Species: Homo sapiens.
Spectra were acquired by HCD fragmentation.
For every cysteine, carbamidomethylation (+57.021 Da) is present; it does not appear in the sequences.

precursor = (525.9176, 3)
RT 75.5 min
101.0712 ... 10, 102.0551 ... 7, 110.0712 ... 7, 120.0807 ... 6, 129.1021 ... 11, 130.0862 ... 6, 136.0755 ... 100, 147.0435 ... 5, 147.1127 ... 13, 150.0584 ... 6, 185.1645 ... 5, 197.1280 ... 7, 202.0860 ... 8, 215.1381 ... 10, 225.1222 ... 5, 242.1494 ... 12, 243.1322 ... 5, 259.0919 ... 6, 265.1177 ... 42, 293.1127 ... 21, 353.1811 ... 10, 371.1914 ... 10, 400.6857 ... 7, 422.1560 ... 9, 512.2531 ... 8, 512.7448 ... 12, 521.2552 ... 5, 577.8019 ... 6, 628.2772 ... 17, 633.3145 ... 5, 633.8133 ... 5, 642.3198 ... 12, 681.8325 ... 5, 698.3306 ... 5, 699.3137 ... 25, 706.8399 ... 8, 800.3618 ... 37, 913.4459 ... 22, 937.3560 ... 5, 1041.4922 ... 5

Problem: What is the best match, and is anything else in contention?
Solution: YEELQITAGRHGDS
Confidence: 0.99
Lower-ranked matches: none close

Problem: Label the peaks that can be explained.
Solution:
| m/z | ion |
|---|---|
| 101.07 | Q immonium |
| 102.06 | E immonium |
| 110.07 | H immonium |
| 136.08 | Y immonium |
| 197.13 | int. IT-H2O |
| 215.14 | int. IT |
| 225.12 | int. EL-H2O |
| 242.15 | int. LQ |
| 243.13 | int. EL |
| 259.09 | int. EE |
| 265.12 | a2 |
| 293.11 | b2 |
| 353.18 | int. ELQ-H2O |
| 371.19 | int. ELQ |
| 400.69 | y8++ |
| 422.16 | b3 |
| 512.25 | y10-H2O++ |
| 512.74 | y10-NH3++ |
| 521.26 | y10++ |
| 577.80 | y11++ |
| 628.28 | y6 |
| 633.31 | y12-H2O++ |
| 633.81 | y12-H2O++ 13C |
| 642.32 | y12++ |
| 698.33 | y13-NH3++ |
| 699.31 | y7 |
| 706.84 | y13++ |
| 800.36 | y8 |
| 913.45 | y9 |